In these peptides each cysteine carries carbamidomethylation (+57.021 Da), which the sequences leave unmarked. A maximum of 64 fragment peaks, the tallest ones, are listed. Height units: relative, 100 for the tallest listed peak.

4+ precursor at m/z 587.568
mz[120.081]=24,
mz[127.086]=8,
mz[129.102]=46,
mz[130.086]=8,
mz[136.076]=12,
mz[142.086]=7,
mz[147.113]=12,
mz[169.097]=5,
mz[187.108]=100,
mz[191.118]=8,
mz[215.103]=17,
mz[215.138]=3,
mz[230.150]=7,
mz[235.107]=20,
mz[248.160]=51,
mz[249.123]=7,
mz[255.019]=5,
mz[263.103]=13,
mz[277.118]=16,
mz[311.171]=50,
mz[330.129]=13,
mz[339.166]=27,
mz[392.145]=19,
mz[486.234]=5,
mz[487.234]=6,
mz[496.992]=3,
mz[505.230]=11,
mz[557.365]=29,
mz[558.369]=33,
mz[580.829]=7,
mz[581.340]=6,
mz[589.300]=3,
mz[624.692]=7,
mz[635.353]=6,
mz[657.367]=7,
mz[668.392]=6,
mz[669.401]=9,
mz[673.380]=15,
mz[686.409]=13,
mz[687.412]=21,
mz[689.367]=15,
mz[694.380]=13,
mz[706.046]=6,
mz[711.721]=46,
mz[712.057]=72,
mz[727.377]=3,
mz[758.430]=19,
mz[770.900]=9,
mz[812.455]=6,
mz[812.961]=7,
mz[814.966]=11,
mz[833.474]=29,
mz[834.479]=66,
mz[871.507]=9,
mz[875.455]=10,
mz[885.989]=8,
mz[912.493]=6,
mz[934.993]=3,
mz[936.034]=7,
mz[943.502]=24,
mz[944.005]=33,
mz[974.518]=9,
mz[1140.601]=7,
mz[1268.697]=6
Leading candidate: DVDFELIKVEGKVGGRLEDTK
Reliability: 99%
Modifications: none | Cleavages seen: 11 of 20 | Protein's organism: Homo sapiens | Measured neutral mass: 2346.243 Da
Interpreted peaks:
187.11,a2
712.06,y19^3+ M+1
248.16,y2
711.72,y19^3+
129.10,y1-H2O
120.08,imm F
758.43,y14^2+
392.15,internal DFE
215.10,b2
673.38,y18^3+
694.38,y13^2+
330.13,b3
147.11,y1
505.23,internal DFEL
814.97,y15^2+
875.46,y8
974.52,y9
871.51,y16^2+
130.09,y1-NH3
230.15,y2-H2O
936.03,y17^2+
581.34,y16^3+

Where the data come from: organism=Homo sapiens. Protein cleavage by trypsin. The data were collected using HCD fragmentation.